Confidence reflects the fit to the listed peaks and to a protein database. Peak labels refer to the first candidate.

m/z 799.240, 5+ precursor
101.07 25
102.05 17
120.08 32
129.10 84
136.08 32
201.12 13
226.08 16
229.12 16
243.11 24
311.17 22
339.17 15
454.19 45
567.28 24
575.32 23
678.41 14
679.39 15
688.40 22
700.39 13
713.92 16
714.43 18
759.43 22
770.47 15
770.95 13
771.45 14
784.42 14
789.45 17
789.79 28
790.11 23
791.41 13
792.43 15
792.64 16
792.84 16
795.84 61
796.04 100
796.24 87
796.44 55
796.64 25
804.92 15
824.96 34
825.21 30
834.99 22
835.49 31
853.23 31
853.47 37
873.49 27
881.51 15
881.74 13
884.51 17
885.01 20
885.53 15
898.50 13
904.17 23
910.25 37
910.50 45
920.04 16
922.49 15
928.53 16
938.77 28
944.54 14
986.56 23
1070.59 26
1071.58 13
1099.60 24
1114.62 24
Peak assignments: 101.07 a1, 102.05 imm E, 129.10 y1-18, 201.12 y2-17, 226.08 b2-17, 243.11 b2, 339.17 b3-17, 454.19 b4-17, 567.28 b5-17, 575.32 y5, 688.40 y6, 713.92 y13^2, 759.43 y7, 770.47 y14^2, 784.42 b7, 789.45 y22^3, 789.79 y22^3+i, 795.84 precursor-17^5, 796.04 precursor-17^5+i, 796.24 precursor-17^5+2i, 796.44 precursor-17^5+3i, 804.92 b15-18^2, 834.99 y15^2, 835.49 y15^2+i, 873.49 y8, 884.51 y16^2, 885.01 y16^2+i, 920.04 y17^2, 986.56 y9, 1114.62 y10
Call: QNIDLISSANKVLDDVKDNAAVEIAIKQLNALTQQAK
Reliability: 90%
Competing matches: n/a
Formula: C172H295N49O59
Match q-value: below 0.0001
Protein match: Uncharacterized protein (Amuc_1213, B2URF3)
Location: 33-69
Taxon: Akkermansia muciniphila
Order taken from the database: Q1-N2, I3-S7, S8-D15, V16-A20, A25-K27, T33-K37

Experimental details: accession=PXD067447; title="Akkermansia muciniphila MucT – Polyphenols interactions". Sample origin: Akkermansia muciniphila ATCC BAA-835. Experimental condition: strain: MucT (ATCC BAA-835); material: cells; medium: basal medium; treatment: vehicle control; time: 21 h. Proteins were digested with trypsin. The instrument in this experiment was Orbitrap Exploris 480; ions were fragmented by HCD.